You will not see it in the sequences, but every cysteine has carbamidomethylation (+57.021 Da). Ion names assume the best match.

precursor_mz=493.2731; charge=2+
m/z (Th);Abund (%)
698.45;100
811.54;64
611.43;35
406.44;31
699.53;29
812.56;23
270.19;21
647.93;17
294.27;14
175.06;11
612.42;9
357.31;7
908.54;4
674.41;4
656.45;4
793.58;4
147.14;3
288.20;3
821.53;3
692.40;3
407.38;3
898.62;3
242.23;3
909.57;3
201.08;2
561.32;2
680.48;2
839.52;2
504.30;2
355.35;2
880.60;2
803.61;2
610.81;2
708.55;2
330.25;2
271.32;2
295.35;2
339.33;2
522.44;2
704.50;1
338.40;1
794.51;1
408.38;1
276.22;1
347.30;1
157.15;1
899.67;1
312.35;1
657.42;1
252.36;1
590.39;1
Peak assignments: 294.27 y2, 611.43 y5, 698.45 y6, 811.54 y7, 406.44 y7++, 898.62 y8, 175.06 b2, 288.20 b3, 692.40 b7, 839.52 b8, 680.48 y6-H2O, 793.58 y7-H2O, 880.60 y8-H2O, 270.19 b3-H2O, 357.31 b4-H2O, 504.30 b5-H2O, 561.32 b6-H2O, 674.41 b7-H2O, 821.53 b8-H2O, 612.42 y5 M+1, 699.53 y6 M+1, 812.56 y7 M+1, 899.67 y8 M+1
Best match: SSLSFGLFK
Chance of being right: 0.99
Monoisotopic mass: 984.5280 Da | Cleavages seen: 6 of 8 | Protein: Phenylalanine--tRNA ligase beta subunit (pheT, Q6MMJ1) | Protein positions: 562-570 | Stretches of unproven order: F5-L7

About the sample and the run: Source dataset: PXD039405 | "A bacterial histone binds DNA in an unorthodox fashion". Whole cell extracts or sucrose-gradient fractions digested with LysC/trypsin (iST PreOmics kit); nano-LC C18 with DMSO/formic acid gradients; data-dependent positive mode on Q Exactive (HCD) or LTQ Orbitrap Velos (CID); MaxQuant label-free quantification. Experimental condition: organism: Bdellovibrio bacteriovorus; material: cells; extract: sucrose gradient top fraction (soluble cytosolic proteins); method: LTQ Orbitrap Velos, CID, 120 min stepped gradient. Proteolysis was carried out with trypsin. Fragmentation | CID. Low-resolution MS/MS; allow 0.5 m/z on fragment masses.